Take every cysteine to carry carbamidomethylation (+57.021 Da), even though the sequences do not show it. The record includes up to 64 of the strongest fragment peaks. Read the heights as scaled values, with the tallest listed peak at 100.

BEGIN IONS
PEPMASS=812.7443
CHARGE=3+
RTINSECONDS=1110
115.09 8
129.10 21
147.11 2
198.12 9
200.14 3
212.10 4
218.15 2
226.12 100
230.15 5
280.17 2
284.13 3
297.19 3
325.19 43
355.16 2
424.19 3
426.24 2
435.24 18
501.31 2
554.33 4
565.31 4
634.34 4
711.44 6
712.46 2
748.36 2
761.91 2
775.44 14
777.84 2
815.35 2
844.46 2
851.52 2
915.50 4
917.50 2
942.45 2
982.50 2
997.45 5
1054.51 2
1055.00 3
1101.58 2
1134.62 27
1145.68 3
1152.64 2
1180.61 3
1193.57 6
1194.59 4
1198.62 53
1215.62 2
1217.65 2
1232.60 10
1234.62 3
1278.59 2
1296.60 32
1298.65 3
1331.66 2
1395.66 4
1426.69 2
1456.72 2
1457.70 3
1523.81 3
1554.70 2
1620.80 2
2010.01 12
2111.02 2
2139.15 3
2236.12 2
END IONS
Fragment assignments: y3 = 435.24 | y8 = 997.45 | y10 = 1193.57 | y13 = 1554.70 | y13 2+ = 777.84 | y18 2+ = 1054.51 | y19 = 2236.12 | y13-H3PO4 = 1456.72 | y18-H3PO4 = 2010.01 | b11-H3PO4 = 1145.68 | b14-NH3 = 1523.81 | b14-H2O 2+ = 761.91
Call: VTKPNLTKPPS(+79.97)PVTCVSDPYR (confidence 90%)
Chemical formula: C104H171N28O35PS; Mass error: +7.8 ppm; Explained intensity: 12%; Protein match: Terminal uridylyltransferase 7 (Tut7, Q5BLK4); Position in protein: 635-655; Neutral mass: 2435.211 Da; Order not shown by the fragments: V1-T2, P4-K8, P9-S11, P12-V13, T14-D18, P19-R21

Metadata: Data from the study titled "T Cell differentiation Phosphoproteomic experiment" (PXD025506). The sample is from Mus musculus. Sample conditions: strain: D10.G4.1 T cell line; material: CD4+ T cells; time: 10 min; medium: RPMI 1640 with 10% fetal bovine serum and IL-2; extract: Fe-NTA phosphopeptide enrichment of tryptic digest. The proteins were cleaved with trypsin. MS instrument: Q Exactive HF.